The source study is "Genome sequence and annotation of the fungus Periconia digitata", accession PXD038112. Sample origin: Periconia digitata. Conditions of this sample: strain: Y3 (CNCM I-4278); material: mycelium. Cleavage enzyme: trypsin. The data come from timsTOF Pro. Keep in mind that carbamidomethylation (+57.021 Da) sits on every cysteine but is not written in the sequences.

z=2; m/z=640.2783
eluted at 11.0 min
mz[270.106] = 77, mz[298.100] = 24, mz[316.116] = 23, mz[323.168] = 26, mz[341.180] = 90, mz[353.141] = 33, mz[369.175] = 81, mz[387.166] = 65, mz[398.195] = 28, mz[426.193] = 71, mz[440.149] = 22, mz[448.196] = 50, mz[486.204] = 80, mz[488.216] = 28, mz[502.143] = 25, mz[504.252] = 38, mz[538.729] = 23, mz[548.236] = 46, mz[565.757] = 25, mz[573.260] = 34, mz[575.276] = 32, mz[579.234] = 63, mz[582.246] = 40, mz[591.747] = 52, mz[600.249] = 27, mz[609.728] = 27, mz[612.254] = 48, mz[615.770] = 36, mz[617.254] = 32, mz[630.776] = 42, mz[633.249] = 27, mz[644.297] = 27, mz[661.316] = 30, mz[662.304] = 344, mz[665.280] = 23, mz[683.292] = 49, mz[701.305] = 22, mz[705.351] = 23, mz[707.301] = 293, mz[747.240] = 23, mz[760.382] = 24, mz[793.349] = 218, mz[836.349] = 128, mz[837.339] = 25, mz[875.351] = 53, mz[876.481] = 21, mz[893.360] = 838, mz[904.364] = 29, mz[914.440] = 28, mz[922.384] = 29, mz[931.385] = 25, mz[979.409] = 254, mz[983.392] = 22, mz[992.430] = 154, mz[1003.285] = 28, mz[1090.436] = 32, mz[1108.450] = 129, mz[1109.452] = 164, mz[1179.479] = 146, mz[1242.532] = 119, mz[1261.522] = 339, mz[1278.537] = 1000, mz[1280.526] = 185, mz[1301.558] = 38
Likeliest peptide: EGTVGEGAMGEDK [99%]
Modified residues: none | Theoretical neutral mass: 1278.5398 Da | Error: +1.8 ppm | Share of listed intensity explained: 33% | Backbone bonds with an ion: 6 of 12 | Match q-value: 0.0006 | From protein: NADH dehydrogenase [ubiquinone] 1 alpha subcomplex assembly factor 3 (PDIGIT_LOCUS10965, A0A9W4XMX8) | Organism: Periconia digitata | Precursor neutral mass: 1278.542 Da
Interpreted peaks: 448.196 = y4 | 579.234 = y5 | 707.301 = y7 | 836.349 = y8 | 893.360 = y9 | 992.430 = y10 | 573.260 = b6 | 701.305 = b8 | 633.249 = y6-NH3 | 875.351 = y9-H2O | 488.216 = y10-NH3++ | 538.729 = y11-NH3++ | 270.106 = b3-H2O | 369.175 = b4-H2O | 426.193 = b5-H2O | 612.254 = b7-H2O | 683.292 = b8-H2O